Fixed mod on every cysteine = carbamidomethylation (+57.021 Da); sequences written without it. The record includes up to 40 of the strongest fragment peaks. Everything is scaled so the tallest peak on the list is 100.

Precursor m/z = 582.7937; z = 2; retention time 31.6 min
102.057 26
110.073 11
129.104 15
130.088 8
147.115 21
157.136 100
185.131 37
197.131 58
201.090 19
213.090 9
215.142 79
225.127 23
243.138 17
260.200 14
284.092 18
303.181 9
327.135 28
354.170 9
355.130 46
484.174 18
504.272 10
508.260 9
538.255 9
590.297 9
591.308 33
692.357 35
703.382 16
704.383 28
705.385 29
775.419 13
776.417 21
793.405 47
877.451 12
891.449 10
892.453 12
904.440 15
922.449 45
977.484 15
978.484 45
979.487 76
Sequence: EIETTSDEIK - near certain
Calculated monoisotopic mass: 1163.5558 Da
Intensity explained: 38%
Precursor neutral mass: 1163.573 Da
Peaks accounted for:
215.142,a2
793.405,y7
922.449,y8
692.357,y6
591.308,y5
102.057,a1
225.127,b2-H2O
147.115,y1
243.138,b2
904.440,y8-H2O
129.104,y1-H2O
260.200,y2
504.272,y4
354.170,b3-H2O
130.088,y1-NH3

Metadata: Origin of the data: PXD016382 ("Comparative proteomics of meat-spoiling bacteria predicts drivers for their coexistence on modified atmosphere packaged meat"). The sample: material: bacterial cells; medium: meat simulation medium; time: exponential growth phase. Digestion protease: trypsin. The fragmentation method was HCD, and the measurements were made on Q Exactive HF-X.